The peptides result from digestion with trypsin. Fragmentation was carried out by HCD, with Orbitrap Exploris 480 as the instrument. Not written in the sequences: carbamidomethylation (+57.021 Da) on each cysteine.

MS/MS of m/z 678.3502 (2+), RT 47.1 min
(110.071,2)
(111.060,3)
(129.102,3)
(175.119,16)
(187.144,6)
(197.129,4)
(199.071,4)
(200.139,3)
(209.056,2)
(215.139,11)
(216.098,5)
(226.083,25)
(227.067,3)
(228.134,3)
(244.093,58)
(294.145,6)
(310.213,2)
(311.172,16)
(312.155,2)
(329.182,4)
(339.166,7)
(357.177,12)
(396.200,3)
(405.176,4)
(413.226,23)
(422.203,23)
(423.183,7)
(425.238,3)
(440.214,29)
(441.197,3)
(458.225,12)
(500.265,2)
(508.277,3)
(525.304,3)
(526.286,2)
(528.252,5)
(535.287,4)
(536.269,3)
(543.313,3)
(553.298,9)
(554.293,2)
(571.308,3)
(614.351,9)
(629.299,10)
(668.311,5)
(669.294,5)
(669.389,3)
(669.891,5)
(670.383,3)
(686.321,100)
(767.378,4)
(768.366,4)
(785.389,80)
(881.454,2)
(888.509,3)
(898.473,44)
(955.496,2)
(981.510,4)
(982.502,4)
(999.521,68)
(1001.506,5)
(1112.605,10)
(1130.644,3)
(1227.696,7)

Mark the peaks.
175.119 y1 | 413.226 y3 | 528.252 y4 | 629.299 y5 | 686.321 y6 | 785.389 y7 | 898.473 y8 | 999.521 y9 | 500.265 y9++ | 1112.605 y10 | 244.093 b2 | 357.177 b3 | 458.225 b4 | 571.308 b5 | 670.383 b6 | 396.200 y3-NH3 | 668.311 y6-H2O | 669.294 y6-NH3 | 767.378 y7-H2O | 768.366 y7-NH3 | 881.454 y8-NH3 | 981.510 y9-H2O | 982.502 y9-NH3 | 226.083 b2-H2O | 227.067 b2-NH3 | 339.166 b3-H2O | 440.214 b4-H2O | 441.197 b4-NH3 | 553.298 b5-H2O | 216.098 a2 | 329.182 a3 | 543.313 a5 | 187.144 internal-IT-CO | 197.129 internal-IT-H2O | 200.139 internal-NI-CO | 215.139 internal-IT | 228.134 internal-NI | 110.071 H immonium

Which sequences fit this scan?
  ENITLVGTDTHR [99%]

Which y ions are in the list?
y1, y3, y4, y5, y6, y7, y8, y9 and y10.